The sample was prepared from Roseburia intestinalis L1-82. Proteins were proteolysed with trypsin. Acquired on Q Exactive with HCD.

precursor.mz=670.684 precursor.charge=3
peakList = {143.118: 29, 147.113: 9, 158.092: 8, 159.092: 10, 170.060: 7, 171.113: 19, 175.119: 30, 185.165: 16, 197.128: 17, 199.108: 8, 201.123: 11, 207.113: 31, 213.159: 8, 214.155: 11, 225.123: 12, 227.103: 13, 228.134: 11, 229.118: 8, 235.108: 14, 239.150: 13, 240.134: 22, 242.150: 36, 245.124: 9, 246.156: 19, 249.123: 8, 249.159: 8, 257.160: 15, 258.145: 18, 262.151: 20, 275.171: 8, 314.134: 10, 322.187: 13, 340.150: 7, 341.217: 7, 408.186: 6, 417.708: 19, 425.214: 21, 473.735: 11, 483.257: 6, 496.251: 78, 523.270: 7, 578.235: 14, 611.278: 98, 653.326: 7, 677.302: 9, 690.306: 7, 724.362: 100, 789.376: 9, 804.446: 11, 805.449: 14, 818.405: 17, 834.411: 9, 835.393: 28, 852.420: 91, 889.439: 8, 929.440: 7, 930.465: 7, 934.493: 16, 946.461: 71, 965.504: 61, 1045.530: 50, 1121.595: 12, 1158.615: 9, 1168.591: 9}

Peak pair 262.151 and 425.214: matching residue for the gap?
Measured gap 163.063 versus residue mass 163.063: a match to tyrosine (Y).

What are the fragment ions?
175.119 y1+, 262.151 y2+, 425.214 y3+, 496.251 y4+, 611.278 y5+, 724.362 y6+, 852.420 y7+, 965.504 y8+, 1121.595 y10+, 257.160 b2+, 483.257 b4+, 818.405 b7+, 889.439 b8+, 946.461 b9+, 473.735 b9++, 1045.530 b10+, 523.270 b10++, 1158.615 b11+, 158.092 y1-NH3+, 245.124 y2-NH3+, 408.186 y3-NH3+, 834.411 y7-H2O+, 835.393 y7-NH3+, 417.708 y7-H2O++, 239.150 b2-H2O+, 240.134 b2-NH3+, 653.326 b6-H2O+, 929.440 b9-NH3+, 185.165 VL-CO internal, 199.108 PE-CO internal, 201.123 LD-CO internal, 207.113 AY-CO internal, 213.159 VL internal, 214.155 LQ-CO internal, 227.103 PE internal, 228.134 AGV internal, 229.118 LD internal, 235.108 AY internal, 242.150 LQ internal, 249.123 TF internal, 314.134 PES internal, 341.217 VLQ internal

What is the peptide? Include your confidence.
KQPESTFAGVLQLDAYSR (99%)